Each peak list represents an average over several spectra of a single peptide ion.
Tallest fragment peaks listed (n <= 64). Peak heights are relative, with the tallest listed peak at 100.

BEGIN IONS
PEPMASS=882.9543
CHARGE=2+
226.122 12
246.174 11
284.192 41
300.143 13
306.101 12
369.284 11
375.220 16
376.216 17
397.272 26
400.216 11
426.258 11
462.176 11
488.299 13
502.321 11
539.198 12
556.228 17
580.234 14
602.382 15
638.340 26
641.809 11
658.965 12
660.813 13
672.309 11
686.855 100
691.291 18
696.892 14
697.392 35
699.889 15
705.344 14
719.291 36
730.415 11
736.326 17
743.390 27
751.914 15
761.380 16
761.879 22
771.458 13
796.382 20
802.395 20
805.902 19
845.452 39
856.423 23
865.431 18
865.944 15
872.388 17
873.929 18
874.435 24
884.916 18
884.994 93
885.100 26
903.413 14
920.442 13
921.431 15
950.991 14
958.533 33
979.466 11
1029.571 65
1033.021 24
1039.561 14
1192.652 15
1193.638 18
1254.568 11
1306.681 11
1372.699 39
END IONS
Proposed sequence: GVSTNNYALDEILEVK
Confidence in the match: firm
Other contenders: none found
Modifications: none | Calculated mass: 1763.8941 Da | Explained intensity: 36% | Backbone bonds with an ion: 10 of 15
Explained peaks:
| m/z | ion |
|---|---|
| 226.122 | b3-H2O |
| 246.174 | y2 |
| 375.220 | y3 |
| 488.299 | y4 |
| 556.228 | b6-NH3 |
| 719.291 | b7-NH3 |
| 730.415 | y6 |
| 736.326 | b7 |
| 761.380 | y13^2 |
| 761.879 | y13^2 13C |
| 796.382 | y14-NH3^2 |
| 845.452 | y7 |
| 873.929 | precursor-H2O^2 |
| 874.435 | precursor-NH3^2 |
| 903.413 | b9-NH3 |
| 920.442 | b9 |
| 958.533 | y8 |
| 1029.571 | y9 |
| 1192.652 | y10 |
| 1193.638 | y10 13C |
| 1306.681 | y11 |
| 1372.699 | b13-H2O |

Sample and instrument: The sample was obtained from Zea mays. Tandem mass spectra were obtained by CID.